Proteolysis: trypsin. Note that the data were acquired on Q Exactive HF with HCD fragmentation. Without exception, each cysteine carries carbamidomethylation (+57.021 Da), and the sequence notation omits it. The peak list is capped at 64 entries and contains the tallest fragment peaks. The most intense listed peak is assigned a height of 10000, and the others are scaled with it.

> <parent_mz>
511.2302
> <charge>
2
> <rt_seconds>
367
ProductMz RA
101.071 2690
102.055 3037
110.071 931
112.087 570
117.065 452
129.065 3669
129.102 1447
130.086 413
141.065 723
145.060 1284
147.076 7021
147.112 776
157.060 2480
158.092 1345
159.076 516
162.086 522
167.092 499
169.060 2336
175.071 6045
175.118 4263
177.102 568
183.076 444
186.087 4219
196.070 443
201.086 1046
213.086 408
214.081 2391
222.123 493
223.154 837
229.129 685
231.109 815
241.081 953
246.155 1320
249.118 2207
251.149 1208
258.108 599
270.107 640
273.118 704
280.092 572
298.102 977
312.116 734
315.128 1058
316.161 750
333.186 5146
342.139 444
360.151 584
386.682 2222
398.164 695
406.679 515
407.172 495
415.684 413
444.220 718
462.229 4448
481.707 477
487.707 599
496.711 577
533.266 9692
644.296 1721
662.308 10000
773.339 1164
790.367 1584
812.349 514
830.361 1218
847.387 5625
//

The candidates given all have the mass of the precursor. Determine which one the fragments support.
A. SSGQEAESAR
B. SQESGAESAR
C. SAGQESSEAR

A, peptide SSGQEAESAR. Matched b and y fragment ions: 10 for A, 5 for B and 4 for C.

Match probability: 0.99
Assignments:
175.12  y1
246.16  y2
333.19  y3
462.23  y4
533.27  y5
662.31  y6
790.37  y7
847.39  y8
175.07  b2
360.15  b4
158.09  y1-NH3
229.13  y2-NH3
316.16  y3-NH3
444.22  y4-H2O
644.30  y6-H2O
773.34  y7-NH3
386.68  y7-H2O^2+
830.36  y8-NH3
415.68  y8-NH3^2+
157.06  b2-H2O
214.08  b3-H2O
342.14  b4-H2O
147.08  a2
117.07  internal SG-CO
141.07  internal SA-H2O
145.06  internal SG
159.08  internal SA
183.08  internal EA-H2O
186.09  internal GQ
201.09  internal EA
258.11  internal QE
273.12  internal SGQ
315.13  internal GQE
101.07  immonium Q
102.06  immonium E
112.09  immonium R-NH3